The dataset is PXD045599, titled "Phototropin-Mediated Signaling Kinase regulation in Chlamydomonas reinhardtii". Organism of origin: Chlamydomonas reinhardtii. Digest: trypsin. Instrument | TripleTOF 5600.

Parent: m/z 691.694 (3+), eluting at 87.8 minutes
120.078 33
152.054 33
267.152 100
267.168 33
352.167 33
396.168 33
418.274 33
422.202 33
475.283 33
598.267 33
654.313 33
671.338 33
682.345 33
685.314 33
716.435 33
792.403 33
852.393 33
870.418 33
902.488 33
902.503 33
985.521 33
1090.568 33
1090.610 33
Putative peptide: FFGYGVQALSTGEGALGSLAK
Estimated confidence: probable
Mods: none
Chemical formula: C95H145N23O29
Theoretical neutral mass: 2072.0579 Da
Cleavages seen: 7 of 20
Protein: Chlorophyll a-b binding protein CP29 (Lhcb4, Q93WD2)
Residues: 249-269
Peptide ends: one end was not made by the enzyme
Order taken from the database: F1-G3, Y4-A8, S10-T11, G12-E13, G14-L16, S18-K21
Fragment ions:
120.078 33 = immonium F
152.054 33 = ?
267.152 100 = a2
267.168 33 = ?
352.167 33 = b3
396.168 33 = ?
418.274 33 = y4
422.202 33 = ?
475.283 33 = y5
598.267 33 = ?
654.313 33 = ?
671.338 33 = ?
682.345 33 = ?
685.314 33 = ?
716.435 33 = y8
792.403 33 = ?
852.393 33 = b8-18
870.418 33 = b8
902.488 33 = y10
902.503 33 = ?
985.521 33 = y11-18
1090.568 33 = y12
1090.610 33 = ?